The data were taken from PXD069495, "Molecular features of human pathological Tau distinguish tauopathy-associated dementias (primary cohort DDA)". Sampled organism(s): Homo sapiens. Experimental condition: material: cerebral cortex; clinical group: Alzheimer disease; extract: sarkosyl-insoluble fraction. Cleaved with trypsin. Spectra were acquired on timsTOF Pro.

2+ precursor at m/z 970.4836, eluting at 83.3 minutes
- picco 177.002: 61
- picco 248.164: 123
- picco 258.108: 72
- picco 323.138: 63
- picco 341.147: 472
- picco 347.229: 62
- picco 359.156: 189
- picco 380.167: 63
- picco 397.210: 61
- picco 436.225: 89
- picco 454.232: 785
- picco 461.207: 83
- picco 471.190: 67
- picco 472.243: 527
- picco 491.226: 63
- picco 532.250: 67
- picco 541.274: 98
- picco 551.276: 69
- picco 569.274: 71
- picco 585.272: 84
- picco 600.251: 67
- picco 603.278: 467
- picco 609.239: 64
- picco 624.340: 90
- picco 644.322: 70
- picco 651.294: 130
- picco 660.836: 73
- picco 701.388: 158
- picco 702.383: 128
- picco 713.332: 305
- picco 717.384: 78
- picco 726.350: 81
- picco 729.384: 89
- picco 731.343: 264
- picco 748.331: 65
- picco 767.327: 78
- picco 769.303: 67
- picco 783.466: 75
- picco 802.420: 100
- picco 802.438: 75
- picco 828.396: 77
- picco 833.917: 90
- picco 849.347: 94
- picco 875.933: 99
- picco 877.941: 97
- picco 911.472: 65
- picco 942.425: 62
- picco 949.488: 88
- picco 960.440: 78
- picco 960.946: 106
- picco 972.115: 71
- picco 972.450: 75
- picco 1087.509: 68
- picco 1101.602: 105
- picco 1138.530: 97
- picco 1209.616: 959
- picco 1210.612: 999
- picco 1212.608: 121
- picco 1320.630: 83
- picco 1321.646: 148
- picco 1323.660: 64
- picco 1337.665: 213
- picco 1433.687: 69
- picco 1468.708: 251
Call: DAATIMQPYFTSN(-nh3)GLVTK [70%] or something else [30%]
Observed mass: 1938.953 Da
Ion assignments: y2+ = 248.164 | y3+ = 347.229 | y7+ = 701.388 | y8+ = 802.438 | y9+ = 949.488 | y11+ = 1209.616 | y12+ = 1337.665 | y13+ = 1468.708 | b3+ = 258.108 | b4+ = 359.156 | b5+ = 472.243 | b6+ = 603.278 | b7+ = 731.343 | b8+ = 828.396 | b10+ = 1138.530 | y12-NH3+ = 1320.630 | y12-NH3++ = 660.836 | y13-NH3++ = 726.350 | b4-H2O+ = 341.147 | b5-H2O+ = 454.232 | b6-H2O+ = 585.272 | b7-H2O+ = 713.332 | y11+ isotope = 1210.612